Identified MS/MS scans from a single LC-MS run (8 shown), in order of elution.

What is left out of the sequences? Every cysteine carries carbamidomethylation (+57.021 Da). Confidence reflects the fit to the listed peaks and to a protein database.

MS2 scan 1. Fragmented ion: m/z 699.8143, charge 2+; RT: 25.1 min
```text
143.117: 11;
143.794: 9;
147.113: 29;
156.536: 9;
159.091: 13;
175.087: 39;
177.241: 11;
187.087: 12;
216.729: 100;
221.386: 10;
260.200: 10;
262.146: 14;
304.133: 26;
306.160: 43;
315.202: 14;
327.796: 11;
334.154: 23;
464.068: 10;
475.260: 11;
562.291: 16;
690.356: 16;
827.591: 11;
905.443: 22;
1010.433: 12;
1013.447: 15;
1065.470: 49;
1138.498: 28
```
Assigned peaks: {"475.260": "y5", "562.291": "y6 +S", "690.356": "y7 +Q", "905.443": "y9 +SQ", "1065.470": "y10 +C", "334.154": "b2 +FW", "306.160": "a2", "159.091": "imm W"}
Assignment: FWCSQQSGGVSR (90%)
Mods: only the fixed ones | Formula: C59H87N19O19S | Calculated mass: 1397.6146 Da | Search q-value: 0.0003

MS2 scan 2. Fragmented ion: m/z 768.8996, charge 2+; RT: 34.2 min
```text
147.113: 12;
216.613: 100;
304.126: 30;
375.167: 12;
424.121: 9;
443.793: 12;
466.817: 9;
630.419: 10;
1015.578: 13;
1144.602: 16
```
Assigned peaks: {"147.113": "y1 +K", "630.419": "y6", "1015.578": "y9 +EQQ", "1144.602": "y10 +E", "375.167": "b3-H2O"}
Assignment: YTQEEQQTVALVK (90%)
Mods: none | Formula: C67H109N17O24 | Calculated mass: 1535.7831 Da | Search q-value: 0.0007

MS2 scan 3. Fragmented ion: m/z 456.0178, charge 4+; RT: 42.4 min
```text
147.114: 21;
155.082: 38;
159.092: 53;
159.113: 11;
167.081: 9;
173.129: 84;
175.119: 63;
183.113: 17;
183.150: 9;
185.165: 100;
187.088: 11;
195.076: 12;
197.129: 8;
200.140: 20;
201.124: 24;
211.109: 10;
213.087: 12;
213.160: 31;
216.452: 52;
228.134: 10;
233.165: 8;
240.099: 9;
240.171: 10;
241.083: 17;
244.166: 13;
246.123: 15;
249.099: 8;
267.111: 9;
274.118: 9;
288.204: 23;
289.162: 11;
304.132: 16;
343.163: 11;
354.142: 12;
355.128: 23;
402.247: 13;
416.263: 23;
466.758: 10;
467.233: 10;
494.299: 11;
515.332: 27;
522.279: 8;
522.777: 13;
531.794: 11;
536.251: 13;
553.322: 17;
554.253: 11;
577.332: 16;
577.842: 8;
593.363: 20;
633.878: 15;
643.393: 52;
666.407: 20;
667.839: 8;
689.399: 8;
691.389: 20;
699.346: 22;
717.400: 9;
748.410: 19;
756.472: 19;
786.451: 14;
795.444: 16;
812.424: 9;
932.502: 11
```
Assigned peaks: {"175.119": "y1 +R", "577.332": "y9²⁺", "633.878": "y10²⁺ +L", "691.389": "y11²⁺ +D", "748.410": "y12²⁺ +N", "213.160": "b2 +LV", "932.502": "b8", "185.165": "a2", "343.163": "int(IND)"}
Assignment: LVINDLTYHVRPPKR (99%)
Mods: none | Formula: C83H137N25O21 | Calculated mass: 1820.0421 Da | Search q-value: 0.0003

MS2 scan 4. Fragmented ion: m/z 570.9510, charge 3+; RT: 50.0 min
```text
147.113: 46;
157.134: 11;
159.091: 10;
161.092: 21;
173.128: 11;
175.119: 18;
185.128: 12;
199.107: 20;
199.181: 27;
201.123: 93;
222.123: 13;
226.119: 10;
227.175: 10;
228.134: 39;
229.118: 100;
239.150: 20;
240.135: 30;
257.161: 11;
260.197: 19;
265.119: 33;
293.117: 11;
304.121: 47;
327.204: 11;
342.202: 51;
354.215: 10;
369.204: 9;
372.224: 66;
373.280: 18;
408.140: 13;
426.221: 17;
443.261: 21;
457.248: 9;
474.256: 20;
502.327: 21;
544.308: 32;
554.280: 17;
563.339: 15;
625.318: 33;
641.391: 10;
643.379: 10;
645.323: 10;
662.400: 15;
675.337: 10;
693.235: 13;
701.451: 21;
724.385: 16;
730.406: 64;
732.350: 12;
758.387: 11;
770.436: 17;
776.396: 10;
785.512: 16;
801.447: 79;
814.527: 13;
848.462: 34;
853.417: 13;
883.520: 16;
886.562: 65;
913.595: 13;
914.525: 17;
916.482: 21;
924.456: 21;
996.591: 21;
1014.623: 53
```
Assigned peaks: {"175.119": "y1 +R", "369.204": "y3 +HG", "426.221": "y4 +G", "554.280": "y5 +Q", "625.318": "y6 +A", "724.385": "y7 +V", "853.417": "y8 +E", "924.456": "y9 +A", "161.092": "a2"}
Assignment: TSQEDLLAEVAQGHGR (90%)
Mods: none | Formula: C70H115N23O27 | Calculated mass: 1709.8333 Da | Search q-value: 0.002

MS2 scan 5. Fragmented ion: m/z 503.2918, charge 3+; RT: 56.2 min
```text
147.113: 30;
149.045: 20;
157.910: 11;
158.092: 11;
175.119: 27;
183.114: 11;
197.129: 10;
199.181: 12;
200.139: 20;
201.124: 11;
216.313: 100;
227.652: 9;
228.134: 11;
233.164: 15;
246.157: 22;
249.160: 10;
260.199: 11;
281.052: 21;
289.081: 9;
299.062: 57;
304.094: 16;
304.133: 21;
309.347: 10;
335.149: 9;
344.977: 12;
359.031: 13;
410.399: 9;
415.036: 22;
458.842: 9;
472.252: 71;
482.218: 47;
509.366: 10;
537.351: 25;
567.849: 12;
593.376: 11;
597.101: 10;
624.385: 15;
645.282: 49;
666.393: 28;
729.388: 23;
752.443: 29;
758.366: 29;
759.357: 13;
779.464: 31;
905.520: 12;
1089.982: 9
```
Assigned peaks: {"175.119": "y1 +R", "246.157": "y2 +A", "472.252": "y4 +PE", "729.388": "y7 +GSL", "666.393": "b6", "158.092": "y1-NH3", "905.520": "b9-H2O"}
Assignment: ELRGPLIGSLPEAR (90%)
Mods: none | Formula: C66H114N20O20 | Calculated mass: 1506.8518 Da | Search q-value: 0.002

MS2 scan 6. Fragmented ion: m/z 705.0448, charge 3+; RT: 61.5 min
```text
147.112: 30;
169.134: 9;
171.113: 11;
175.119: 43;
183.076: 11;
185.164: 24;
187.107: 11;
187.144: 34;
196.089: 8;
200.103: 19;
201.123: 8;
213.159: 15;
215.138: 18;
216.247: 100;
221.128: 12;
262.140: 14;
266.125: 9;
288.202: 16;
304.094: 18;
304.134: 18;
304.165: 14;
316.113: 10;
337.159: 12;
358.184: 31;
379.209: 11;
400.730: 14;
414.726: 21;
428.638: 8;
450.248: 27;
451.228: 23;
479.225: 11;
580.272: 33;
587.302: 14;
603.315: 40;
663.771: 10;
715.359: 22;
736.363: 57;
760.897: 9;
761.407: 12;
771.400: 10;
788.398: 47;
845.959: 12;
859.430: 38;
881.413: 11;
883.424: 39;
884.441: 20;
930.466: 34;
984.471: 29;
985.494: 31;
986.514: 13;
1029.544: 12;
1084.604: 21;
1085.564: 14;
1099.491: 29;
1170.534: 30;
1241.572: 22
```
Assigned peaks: {"147.112": "y1 +K", "603.315": "y5", "788.398": "y7 +GQ", "859.430": "y8 +A", "930.466": "y9 +A", "1029.544": "y10 +V", "587.302": "b5", "1084.604": "b10"}
Assignment: EEISKGDILVVAAGQPEMVK (90%)
Mods: none | Formula: C92H157N23O31S | Calculated mass: 2112.1137 Da | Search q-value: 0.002

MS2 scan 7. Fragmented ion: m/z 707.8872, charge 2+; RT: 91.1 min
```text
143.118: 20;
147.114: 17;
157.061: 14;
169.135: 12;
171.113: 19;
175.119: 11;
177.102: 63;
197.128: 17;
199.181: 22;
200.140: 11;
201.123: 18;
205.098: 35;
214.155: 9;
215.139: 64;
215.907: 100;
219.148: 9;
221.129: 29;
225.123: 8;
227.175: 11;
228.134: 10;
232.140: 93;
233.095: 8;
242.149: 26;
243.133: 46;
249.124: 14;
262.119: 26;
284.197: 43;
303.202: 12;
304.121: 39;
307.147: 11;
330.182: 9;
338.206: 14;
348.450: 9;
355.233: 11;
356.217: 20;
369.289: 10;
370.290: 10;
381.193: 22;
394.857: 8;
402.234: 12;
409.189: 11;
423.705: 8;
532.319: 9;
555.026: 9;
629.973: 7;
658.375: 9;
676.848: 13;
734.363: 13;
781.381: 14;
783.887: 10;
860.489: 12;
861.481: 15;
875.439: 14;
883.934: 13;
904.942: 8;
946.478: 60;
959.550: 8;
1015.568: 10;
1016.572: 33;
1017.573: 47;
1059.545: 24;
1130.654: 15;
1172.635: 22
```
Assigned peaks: {"147.114": "y1 +K", "875.439": "y7", "946.478": "y8 +A", "1059.545": "y9 +I", "1172.635": "y10 +L", "243.133": "b2 +EI", "356.217": "b3 +L", "225.123": "b2-H2O", "338.206": "b3-H2O", "215.139": "a2"}
Assignment: EILIAELEELDK (90%)
Mods: none | Formula: C63H107N13O23 | Calculated mass: 1413.7603 Da | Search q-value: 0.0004

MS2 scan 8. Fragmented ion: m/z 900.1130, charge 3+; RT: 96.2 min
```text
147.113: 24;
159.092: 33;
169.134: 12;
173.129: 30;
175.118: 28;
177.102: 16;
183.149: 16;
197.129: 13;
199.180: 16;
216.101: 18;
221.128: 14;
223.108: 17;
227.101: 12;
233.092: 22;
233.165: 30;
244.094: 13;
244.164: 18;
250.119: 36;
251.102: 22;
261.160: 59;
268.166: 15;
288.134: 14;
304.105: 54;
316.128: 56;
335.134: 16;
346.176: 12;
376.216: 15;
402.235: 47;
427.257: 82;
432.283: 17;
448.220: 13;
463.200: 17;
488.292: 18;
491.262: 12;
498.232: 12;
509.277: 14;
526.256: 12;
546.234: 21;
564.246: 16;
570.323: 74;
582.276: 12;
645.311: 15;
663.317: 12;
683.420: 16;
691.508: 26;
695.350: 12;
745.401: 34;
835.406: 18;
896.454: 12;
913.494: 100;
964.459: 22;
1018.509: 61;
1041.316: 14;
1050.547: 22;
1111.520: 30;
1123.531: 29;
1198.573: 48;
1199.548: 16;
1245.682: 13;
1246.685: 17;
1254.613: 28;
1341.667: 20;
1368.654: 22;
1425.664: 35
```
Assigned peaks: {"175.118": "y1 +R", "745.401": "y6", "913.494": "y8 +PA", "1050.547": "y9 +H", "1341.667": "y12 +SGF", "896.454": "y16²⁺", "1018.509": "y18²⁺ +PF", "316.128": "b2 +WE", "463.200": "b3 +F", "564.246": "b4 +T", "663.317": "b5 +V", "546.234": "b4-H2O", "645.311": "b5-H2O", "288.134": "a2", "695.350": "int(PFHEAL)", "159.092": "imm W"}
Assignment: WEFTVPFHEALSGFHPAPLCSIR (90%)
Mods: only the fixed ones | Formula: C127H180N32O32S | Calculated mass: 2697.3162 Da | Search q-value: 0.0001

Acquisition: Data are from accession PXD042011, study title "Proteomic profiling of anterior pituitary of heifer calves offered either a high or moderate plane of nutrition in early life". Sample from Bos taurus. Recorded for this sample: material: anterior pituitary; time: 21 weeks of age. For digestion, trypsin was used. The measurements used Q Exactive HF as the mass spectrometer and HCD for fragmentation.